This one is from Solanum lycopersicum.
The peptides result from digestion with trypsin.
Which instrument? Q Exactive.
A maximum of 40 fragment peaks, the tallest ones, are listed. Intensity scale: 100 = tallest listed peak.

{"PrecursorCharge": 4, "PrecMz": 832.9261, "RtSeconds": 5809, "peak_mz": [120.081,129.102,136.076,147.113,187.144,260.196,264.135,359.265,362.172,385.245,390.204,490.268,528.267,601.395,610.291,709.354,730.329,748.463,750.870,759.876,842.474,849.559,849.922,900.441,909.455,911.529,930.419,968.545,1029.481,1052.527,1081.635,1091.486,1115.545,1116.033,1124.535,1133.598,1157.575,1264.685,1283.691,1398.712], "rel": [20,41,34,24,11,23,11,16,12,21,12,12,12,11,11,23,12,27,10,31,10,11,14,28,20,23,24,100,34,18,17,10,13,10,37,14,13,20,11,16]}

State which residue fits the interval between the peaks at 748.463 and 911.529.
Peak-to-peak difference 163.066; matches tyrosine (Y), residue mass 163.063.

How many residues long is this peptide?
Length: 30 residues.

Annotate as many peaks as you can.
120.081  imm(F)
129.102  y1-H2O
136.076  imm(Y)
147.113  y1
260.196  y2
359.265  y3
362.172  PYT internal
390.204  FEL internal
490.268  KPYT internal
528.267  PTTLD internal
601.395  y5
709.354  b13++
748.463  y6
750.870  b14-H2O++
759.876  b14++
849.922  b16-H2O++
900.441  b17-H2O++
909.455  b17++
911.529  y7
930.419  b9
968.545  y8
1029.481  b10
1081.635  y9
1115.545  b21-H2O++
1116.033  b21-NH3++
1124.535  b21++
1157.575  b11
1283.691  y11
1398.712  y12

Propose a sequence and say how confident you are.
* GKDSQGEEVVKPYTPTTLDSDIGYFELVIK (confidence 99%)

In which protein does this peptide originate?
NADH-cytochrome b5 reductase (LOC101262269, A0A3Q7IM46), residues 85 to 114.